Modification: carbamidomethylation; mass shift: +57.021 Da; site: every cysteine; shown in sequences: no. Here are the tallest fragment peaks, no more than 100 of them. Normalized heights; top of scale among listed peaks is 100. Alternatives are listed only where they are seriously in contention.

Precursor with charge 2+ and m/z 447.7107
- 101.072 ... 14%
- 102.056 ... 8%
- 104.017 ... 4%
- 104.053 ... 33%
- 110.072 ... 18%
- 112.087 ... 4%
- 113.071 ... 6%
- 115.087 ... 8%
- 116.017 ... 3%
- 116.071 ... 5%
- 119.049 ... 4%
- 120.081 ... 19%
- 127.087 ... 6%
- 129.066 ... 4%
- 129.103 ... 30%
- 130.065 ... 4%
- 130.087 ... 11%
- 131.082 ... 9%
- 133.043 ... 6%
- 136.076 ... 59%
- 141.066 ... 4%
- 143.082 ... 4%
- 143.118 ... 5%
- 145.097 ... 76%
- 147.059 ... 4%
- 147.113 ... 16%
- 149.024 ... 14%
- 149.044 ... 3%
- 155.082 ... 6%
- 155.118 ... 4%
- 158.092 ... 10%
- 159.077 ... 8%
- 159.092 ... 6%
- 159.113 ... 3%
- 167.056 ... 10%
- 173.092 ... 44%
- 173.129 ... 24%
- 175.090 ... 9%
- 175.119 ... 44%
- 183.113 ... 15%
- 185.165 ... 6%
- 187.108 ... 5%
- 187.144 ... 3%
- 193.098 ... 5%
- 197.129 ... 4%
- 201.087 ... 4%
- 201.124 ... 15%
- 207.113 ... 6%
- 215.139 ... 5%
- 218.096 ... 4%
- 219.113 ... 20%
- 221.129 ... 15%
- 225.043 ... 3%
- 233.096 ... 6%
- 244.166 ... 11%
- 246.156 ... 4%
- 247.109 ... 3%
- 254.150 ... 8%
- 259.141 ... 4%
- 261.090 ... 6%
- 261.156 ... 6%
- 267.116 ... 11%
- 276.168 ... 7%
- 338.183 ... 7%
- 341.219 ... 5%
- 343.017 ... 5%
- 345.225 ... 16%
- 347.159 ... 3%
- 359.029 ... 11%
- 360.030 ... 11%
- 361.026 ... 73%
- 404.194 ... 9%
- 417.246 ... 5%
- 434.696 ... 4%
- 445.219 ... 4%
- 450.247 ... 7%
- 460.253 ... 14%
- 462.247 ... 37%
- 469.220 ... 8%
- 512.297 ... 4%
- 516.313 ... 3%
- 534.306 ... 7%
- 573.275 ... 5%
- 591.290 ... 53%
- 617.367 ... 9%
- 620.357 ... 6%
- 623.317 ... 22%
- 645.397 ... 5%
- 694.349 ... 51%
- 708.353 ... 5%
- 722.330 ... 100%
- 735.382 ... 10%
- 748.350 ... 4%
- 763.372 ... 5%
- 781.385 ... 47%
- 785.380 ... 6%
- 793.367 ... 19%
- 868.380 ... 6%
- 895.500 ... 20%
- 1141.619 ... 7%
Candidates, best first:
- TAMEWTR [99%]
Chemical formula: C38H59N11O12S
Calculated mass: 893.4065 Da
Precursor mass error: +0.3 ppm
Explained intensity: 34%
Backbone bonds with an ion: 6 of 6
Precursor neutral mass: 893.407 Da
Order taken from the database: none
Assignments: [(102.056, "E immonium"), (104.053, "M immonium"), (112.087, "R-NH3 immonium"), (145.097, "a2"), (155.082, "b2-H2O"), (158.092, "y1-NH3"), (159.092, "W immonium"), (173.092, "b2"), (175.119, "y1"), (259.141, "y2-NH3"), (276.168, "y2"), (445.219, "y3-NH3"), (462.247, "y3"), (573.275, "y4-H2O"), (591.290, "y4"), (722.330, "y5"), (793.367, "y6")]

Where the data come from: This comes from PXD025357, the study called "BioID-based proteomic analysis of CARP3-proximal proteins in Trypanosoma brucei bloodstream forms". The sample originates from Trypanosoma brucei. Sample conditions: material: cells; time: bloodstream form. Proteolysis: trypsin. Instrument: Q Exactive. Peaks come from MaxQuant's processed lists, in which most multiply charged fragments are given as 1+.